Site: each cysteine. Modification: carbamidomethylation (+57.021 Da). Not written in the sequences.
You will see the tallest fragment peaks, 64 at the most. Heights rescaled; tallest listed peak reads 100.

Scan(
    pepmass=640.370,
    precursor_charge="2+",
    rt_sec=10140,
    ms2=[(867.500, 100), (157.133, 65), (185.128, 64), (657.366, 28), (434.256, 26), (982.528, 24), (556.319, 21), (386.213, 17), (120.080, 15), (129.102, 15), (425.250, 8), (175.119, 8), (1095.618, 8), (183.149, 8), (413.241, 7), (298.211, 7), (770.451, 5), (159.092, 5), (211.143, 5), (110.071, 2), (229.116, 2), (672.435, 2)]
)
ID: ALLDPLTGLPNR [likely, 70%] or ALIDPLTGLPNR [long shot, 25%]
The sequence fits with Ile and with Leu.
What each peak is (top candidate):
y1+: 175.119
y3+: 386.213
y5+: 556.319
y6+: 657.366
y7+: 770.451
y8+: 867.500
y8++: 434.256
y9+: 982.528
y10+: 1095.618
b2+: 185.128
b3+: 298.211
b4+: 413.241
y8-H2O++: 425.250
a2+: 157.133
internal PL-CO: 183.149
internal PL: 211.143
internal LD: 229.116

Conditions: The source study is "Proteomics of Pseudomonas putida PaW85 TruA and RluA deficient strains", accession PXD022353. Sample origin: Pseudomonas putida KT2440. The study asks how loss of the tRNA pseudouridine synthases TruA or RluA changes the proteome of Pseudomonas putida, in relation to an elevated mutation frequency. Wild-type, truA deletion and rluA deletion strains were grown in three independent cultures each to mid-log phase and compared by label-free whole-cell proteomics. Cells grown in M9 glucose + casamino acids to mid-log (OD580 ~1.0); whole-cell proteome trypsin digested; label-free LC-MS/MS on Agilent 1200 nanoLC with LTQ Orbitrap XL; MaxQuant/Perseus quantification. Sample conditions: strain: PaW85 (KT2440 isogenic); material: whole cells; genotype: rluA deletion; medium: M9 glucose + casamino acids; time: mid-log phase. Protease for the digest: trypsin. Instrument for these spectra: LTQ Orbitrap XL.